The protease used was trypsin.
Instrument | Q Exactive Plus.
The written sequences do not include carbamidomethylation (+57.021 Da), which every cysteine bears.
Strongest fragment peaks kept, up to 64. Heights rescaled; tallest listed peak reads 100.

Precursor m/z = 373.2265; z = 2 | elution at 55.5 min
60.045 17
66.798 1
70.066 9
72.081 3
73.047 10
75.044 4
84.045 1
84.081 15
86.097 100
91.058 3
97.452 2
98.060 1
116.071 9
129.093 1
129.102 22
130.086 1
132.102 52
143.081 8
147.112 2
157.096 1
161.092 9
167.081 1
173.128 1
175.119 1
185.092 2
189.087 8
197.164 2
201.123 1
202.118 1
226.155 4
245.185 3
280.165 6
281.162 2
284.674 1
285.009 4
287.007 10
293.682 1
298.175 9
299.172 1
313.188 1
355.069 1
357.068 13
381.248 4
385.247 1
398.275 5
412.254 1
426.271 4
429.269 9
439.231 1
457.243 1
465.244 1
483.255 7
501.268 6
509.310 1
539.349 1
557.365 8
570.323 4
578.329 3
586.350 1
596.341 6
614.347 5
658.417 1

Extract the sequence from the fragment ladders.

For the precursor at m/z 373.2265 in charge state 2+, the neutral mass is 744.438 Da.

y series, C-terminal residue first, counted from water plus a proton (19.018):
y1 132.102: +113.084 = L/I
y2 245.185: +113.083 = L/I
y4 429.269: +184.084 = possibly P + S
y5 557.365: +128.096 = K
y6 658.417: +101.052 = T
Gap between the last y ion and the whole peptide (MH+): 87.03 = S

b fragments, read from the N-terminus, starting with one proton (1.007):
b2 189.087: +188.080 = possibly G + M, or S + T
b? 501.268: +312.181 = a stretch of undetermined residues
b? 614.347: +113.079 = L/I
MH+ - H2O - last b ion: 113.09 = L/I

From these steps alone: STK[184.084 Da]LL. L is written for L/I.

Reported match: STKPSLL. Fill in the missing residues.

PS accounts for the 184.084 gap (calc. 184.085).
Its calculated mass is 744.438 Da, and the precursor gives 744.438.

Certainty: 0.90
Assigned peaks: 60.05 a1; 70.07 imm. P; 84.08 imm. K-NH3; 86.10 imm. L/I; 132.10 y1; 157.10 internal PS-CO; 161.09 a2; 167.08 internal PS-H2O; 173.13 internal SL-CO; 185.09 internal PS; 189.09 b2; 201.12 internal SL; 226.16 internal KP; 245.19 y2; 280.17 internal PSL-H2O; 298.18 internal PSL; 299.17 b3-H2O; 313.19 internal KPS; 426.27 internal KPSL; 429.27 y4; 483.26 b5-H2O; 501.27 b5; 539.35 y5-H2O; 557.37 y5; 596.34 b6-H2O; 614.35 b6; 658.42 y6